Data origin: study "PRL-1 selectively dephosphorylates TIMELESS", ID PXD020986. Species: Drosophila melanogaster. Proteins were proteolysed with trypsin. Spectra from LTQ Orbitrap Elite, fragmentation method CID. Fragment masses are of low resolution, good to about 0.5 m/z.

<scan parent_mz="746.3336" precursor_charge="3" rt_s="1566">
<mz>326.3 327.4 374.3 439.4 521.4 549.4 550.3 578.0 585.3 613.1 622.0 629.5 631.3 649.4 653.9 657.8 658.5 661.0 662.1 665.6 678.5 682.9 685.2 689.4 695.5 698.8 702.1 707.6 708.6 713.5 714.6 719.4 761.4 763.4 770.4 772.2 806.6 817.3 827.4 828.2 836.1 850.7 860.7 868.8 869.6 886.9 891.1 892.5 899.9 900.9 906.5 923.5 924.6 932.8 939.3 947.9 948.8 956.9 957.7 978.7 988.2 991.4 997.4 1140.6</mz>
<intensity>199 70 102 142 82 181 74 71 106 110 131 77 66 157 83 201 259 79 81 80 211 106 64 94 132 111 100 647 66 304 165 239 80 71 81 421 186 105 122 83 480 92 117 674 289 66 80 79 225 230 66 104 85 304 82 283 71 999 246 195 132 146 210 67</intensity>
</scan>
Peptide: DEEKPRPSGTGC(cam)VEQQIC(triox)R, good
Calculated monoisotopic mass: 2235.9848 Da
Precursor neutral mass: 2235.979 Da
Order taken from the database: D1-E2, P5-S8, G9-T10, C18-R19
Peaks accounted for: 549.4 b10²⁺ or y4-H2O | 578.0 b11²⁺ | 657.8 b12²⁺ | 695.5 y5 | 707.6 b13²⁺ | 772.2 b14²⁺ | 836.1 b15²⁺ | 868.8 y15²⁺ | 891.1 b16-H2O²⁺ | 899.9 b16²⁺ | 906.5 y7-NH3 | 923.5 y7 | 932.8 y16²⁺ | 939.3 b8 | 956.9 b17²⁺ | 997.4 y17²⁺ | 1140.6 y9